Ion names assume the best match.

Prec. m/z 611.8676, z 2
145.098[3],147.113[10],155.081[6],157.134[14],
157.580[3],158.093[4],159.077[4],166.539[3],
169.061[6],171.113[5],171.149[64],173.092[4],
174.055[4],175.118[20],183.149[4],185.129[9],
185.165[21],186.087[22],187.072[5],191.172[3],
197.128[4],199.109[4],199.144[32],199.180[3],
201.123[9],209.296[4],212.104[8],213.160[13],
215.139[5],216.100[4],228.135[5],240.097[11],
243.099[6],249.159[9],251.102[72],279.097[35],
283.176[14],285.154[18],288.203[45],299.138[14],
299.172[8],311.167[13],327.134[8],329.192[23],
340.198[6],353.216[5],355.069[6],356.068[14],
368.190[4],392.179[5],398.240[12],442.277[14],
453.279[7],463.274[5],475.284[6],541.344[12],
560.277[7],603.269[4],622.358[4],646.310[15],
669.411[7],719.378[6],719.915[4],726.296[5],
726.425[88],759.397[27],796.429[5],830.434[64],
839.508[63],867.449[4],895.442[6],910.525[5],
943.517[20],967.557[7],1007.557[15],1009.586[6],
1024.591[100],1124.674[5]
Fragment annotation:
288.203  y2
175.118  y1
442.277  y4
669.411  y6
453.279  b4
228.135  b2
158.093  y1-NH3
Proposed sequence: LNPKTINPGLR - 0.90
PTMs: none
Molecular formula: C54H95N17O15
Error: +1.1 ppm
Backbone bonds with an ion: 6 of 10
Source protein: Isoform 4 of PACRG-like protein (PACRGL, Q8N7B6-4)
Protein's organism: Homo sapiens
Residues whose order the peaks leave open: L1-N2, P3-K4, I6-N7, P8-G9

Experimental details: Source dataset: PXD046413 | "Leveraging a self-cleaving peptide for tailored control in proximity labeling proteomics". Sample organism: Homo sapiens. Experimental condition: material: cells; extract: streptavidin pull-down of biotinylated proteins. The protease used was trypsin. Mass spectrometer: Q Exactive HF. The peak lists were processed by MaxQuant, which moves fragments of known charge to their 1+ m/z.